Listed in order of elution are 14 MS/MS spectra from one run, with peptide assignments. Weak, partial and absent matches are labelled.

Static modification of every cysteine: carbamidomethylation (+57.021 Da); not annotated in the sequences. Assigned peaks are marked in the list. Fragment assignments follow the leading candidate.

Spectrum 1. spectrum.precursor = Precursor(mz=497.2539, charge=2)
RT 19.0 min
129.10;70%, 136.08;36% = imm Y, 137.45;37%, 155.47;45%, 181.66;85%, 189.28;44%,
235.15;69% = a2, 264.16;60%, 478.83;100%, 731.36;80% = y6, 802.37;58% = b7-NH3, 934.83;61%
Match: YVPEKDSR
Match confidence: tentative
Alternatives: none found
Observed mass: 992.493 Da

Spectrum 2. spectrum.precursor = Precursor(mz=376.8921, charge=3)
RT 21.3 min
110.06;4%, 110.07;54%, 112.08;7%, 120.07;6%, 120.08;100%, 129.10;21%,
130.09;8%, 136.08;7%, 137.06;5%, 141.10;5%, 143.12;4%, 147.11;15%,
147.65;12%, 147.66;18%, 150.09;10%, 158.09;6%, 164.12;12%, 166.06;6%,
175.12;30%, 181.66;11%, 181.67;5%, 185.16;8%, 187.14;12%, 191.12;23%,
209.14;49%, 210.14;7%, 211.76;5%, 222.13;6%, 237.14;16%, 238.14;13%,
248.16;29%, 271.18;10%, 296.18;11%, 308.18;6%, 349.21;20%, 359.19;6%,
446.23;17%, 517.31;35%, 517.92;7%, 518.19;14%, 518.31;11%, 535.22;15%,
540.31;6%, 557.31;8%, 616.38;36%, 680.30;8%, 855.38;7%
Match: unassigned
Observed mass: 1127.654 Da

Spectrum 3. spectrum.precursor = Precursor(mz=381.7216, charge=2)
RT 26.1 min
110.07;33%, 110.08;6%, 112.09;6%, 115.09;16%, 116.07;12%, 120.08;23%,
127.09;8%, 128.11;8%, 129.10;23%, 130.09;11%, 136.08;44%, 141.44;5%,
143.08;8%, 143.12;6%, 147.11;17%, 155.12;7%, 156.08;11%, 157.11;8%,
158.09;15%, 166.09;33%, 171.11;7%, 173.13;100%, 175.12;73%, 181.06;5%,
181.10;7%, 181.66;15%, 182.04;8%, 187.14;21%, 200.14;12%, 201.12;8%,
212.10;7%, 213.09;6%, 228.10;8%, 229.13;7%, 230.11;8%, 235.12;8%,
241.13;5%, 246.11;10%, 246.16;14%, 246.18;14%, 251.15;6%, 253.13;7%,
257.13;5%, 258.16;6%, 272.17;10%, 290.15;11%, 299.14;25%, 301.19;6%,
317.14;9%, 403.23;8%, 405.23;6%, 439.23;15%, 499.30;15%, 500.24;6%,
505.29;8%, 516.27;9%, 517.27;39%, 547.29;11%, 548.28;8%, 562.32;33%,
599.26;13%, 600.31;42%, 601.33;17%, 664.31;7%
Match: no reliable match
Observed mass: 761.429 Da

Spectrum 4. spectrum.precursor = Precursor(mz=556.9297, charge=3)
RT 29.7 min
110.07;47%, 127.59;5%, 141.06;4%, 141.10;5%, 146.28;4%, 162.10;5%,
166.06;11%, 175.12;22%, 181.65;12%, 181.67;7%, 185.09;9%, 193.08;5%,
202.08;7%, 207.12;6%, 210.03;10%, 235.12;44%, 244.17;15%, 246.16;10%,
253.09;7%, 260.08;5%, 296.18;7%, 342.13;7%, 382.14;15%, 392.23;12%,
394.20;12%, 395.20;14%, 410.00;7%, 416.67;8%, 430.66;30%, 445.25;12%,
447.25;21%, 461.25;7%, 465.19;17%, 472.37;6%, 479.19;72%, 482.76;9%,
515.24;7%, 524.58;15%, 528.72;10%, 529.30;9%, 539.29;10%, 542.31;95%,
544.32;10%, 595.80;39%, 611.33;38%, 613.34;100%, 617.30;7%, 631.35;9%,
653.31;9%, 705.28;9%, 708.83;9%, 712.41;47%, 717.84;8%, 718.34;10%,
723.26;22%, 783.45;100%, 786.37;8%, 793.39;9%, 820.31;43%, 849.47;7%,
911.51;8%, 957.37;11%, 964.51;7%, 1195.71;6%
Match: no reliable match
Observed mass: 1667.767 Da

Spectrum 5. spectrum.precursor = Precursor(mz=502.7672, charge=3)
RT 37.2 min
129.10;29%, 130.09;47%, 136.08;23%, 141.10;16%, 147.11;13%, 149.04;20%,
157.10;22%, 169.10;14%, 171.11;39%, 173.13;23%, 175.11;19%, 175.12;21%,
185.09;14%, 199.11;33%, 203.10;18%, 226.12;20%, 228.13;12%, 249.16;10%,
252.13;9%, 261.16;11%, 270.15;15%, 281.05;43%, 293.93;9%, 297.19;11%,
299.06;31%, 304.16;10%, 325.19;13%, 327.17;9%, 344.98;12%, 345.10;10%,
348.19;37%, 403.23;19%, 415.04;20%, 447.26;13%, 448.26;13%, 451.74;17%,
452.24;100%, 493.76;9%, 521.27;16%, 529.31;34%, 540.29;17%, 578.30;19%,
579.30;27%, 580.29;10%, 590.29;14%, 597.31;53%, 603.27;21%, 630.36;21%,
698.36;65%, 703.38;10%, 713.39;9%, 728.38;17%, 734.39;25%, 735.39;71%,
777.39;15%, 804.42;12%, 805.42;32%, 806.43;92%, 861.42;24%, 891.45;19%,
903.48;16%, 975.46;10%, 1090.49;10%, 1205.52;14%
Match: unidentified
Observed mass: 1505.280 Da
Some peaks fit a peptide that may have been co-isolated: TTVDDNYTGHVER [z=3] - 175.12 is y1; 203.10 is b2; 304.16 is y2; 403.23 is y3; 540.29 is y4; 597.31 is y5; 698.36 is y6; 861.42 is y7; 975.46 is y8; 1090.49 is y9; 1205.52 is y10

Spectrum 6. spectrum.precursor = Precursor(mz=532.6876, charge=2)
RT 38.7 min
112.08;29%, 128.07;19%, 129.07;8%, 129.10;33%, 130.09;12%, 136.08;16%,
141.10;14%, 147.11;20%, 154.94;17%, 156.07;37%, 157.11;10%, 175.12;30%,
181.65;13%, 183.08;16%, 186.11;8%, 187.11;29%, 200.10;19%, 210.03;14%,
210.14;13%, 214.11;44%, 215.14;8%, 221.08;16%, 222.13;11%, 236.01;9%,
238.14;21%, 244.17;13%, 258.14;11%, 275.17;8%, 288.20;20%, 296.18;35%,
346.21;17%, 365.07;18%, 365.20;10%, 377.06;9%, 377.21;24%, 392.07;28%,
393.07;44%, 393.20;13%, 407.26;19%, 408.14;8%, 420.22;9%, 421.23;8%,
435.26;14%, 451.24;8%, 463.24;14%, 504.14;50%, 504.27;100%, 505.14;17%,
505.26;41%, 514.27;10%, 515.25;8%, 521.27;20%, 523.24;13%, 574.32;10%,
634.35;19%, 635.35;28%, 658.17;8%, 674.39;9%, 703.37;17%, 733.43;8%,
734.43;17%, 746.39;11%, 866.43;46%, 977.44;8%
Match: no reliable match
Observed mass: 1063.361 Da

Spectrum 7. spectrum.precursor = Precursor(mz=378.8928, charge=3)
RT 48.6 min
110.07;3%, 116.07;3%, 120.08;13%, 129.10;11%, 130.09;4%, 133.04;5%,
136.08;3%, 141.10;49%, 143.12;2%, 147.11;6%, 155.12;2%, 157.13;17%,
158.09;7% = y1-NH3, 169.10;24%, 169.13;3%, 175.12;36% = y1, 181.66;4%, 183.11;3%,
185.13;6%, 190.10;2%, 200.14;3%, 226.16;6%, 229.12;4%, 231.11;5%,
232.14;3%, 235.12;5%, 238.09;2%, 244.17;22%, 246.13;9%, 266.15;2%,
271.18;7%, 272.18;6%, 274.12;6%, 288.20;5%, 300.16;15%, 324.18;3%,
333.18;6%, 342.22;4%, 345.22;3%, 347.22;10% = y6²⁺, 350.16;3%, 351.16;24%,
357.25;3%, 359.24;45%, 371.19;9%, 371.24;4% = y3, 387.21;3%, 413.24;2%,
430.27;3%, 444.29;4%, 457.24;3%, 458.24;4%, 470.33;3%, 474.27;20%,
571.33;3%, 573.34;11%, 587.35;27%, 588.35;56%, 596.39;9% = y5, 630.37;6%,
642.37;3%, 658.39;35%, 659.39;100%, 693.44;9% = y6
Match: VNIDPPKPVR
Match confidence: doubtful
Alternatives: none found
Observed mass: 1133.657 Da

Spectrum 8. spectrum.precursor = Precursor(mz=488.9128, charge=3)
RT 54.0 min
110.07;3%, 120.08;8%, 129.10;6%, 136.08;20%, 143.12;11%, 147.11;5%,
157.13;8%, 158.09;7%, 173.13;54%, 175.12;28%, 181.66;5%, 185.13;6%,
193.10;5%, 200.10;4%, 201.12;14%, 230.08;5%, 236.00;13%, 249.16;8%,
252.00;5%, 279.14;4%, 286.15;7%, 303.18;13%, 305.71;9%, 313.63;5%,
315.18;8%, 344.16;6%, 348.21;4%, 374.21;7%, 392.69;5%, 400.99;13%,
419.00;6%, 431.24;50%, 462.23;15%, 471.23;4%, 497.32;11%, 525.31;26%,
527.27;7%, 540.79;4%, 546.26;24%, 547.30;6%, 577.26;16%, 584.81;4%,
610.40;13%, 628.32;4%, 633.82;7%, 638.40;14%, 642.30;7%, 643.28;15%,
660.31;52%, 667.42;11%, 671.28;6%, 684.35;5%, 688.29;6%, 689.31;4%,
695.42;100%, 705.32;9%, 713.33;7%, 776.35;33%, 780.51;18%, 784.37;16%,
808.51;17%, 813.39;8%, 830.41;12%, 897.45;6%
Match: no peptide assigned
Observed mass: 1463.717 Da

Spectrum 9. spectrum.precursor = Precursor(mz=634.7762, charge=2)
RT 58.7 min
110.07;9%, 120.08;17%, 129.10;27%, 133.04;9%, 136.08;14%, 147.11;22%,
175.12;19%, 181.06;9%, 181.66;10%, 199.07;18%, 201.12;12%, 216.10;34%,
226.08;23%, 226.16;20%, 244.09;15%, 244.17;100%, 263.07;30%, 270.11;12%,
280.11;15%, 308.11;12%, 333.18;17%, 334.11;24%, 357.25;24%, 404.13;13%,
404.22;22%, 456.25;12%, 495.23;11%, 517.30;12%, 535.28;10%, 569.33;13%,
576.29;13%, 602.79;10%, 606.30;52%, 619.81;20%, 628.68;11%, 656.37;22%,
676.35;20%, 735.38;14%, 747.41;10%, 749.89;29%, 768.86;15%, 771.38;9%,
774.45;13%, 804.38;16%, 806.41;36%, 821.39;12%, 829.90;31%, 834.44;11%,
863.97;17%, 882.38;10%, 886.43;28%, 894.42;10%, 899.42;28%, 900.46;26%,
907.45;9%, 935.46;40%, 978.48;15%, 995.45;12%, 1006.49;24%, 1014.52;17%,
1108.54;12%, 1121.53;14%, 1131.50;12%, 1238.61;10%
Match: no reliable match
Observed mass: 1267.538 Da

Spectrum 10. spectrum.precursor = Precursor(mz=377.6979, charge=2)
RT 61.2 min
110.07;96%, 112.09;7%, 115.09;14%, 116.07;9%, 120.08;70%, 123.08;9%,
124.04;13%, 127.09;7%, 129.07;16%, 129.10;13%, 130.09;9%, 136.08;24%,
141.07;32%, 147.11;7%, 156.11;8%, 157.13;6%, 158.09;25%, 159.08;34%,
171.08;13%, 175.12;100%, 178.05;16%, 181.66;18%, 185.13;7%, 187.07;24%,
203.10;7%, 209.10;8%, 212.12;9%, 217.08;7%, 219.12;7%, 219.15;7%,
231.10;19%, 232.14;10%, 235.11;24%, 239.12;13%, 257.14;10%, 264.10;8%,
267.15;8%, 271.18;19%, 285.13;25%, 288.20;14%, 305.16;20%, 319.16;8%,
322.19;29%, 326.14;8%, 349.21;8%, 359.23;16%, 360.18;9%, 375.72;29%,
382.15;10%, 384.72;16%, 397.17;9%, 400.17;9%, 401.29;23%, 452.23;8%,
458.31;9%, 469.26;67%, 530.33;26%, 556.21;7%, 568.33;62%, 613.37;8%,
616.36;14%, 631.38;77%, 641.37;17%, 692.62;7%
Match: no confident match
Observed mass: 753.381 Da

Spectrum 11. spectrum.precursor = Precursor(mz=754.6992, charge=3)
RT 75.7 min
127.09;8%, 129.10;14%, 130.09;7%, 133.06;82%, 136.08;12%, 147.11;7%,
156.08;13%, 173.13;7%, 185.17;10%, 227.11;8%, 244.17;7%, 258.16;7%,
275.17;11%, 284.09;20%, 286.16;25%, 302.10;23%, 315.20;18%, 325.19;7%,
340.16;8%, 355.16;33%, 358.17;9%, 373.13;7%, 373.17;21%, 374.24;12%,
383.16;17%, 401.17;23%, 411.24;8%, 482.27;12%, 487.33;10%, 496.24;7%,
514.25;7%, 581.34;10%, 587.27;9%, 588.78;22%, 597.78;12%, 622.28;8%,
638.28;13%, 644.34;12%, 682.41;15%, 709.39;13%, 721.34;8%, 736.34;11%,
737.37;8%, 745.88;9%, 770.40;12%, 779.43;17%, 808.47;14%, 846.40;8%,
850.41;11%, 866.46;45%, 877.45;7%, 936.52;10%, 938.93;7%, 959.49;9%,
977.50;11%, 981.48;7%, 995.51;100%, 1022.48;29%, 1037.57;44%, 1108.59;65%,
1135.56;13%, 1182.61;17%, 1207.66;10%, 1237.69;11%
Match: no confident match
Observed mass: 2261.076 Da
Some peaks fit a peptide that may have been co-isolated: EGDVIESYELVQK [z=2] - 147.11 is y1; 275.17 is y2; 302.10 is b3; 374.24 is y3; 401.17 is b4; 487.33 is y4; 514.25 is b5; 779.43 is y6; 866.46 is y7; 995.51 is y8; 1108.59 is y9; 1207.66 is y10

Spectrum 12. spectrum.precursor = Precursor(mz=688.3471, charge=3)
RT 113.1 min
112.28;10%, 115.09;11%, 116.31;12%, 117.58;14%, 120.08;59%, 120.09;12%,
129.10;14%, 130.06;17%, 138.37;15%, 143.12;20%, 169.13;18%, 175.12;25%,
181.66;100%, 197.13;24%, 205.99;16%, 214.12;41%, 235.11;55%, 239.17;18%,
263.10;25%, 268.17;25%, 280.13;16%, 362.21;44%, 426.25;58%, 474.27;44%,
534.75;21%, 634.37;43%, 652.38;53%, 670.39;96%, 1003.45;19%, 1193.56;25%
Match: no reliable match
Observed mass: 2062.019 Da

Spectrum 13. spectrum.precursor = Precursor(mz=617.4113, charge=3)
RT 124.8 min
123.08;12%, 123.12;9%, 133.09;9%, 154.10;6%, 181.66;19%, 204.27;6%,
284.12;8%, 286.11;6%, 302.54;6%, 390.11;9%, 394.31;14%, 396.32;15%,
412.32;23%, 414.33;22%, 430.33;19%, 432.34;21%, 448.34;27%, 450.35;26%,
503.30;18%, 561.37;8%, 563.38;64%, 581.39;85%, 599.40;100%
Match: unidentified
Observed mass: 1849.212 Da

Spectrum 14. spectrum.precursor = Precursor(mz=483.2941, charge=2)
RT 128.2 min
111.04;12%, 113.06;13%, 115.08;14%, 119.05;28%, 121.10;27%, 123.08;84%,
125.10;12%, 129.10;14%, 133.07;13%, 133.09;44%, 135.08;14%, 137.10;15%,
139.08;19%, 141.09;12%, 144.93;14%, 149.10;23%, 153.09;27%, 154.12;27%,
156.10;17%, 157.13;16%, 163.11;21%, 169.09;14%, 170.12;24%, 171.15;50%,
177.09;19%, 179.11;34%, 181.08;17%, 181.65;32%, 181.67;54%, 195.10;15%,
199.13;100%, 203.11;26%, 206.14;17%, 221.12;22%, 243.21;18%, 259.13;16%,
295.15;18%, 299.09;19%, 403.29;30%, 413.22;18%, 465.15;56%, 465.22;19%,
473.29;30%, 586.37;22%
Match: no peptide assigned
Observed mass: 964.574 Da

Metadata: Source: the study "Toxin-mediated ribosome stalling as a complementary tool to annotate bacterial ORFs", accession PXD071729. The sample comes from Mycobacterium tuberculosis H37Rv. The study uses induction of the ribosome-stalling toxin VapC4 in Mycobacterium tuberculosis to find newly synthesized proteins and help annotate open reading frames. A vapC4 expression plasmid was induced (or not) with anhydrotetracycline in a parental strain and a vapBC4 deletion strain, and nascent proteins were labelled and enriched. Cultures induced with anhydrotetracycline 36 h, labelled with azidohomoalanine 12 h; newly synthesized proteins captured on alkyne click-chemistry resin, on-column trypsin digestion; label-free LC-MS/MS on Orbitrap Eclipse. The sample was digested using trypsin. Spectra from Orbitrap Eclipse.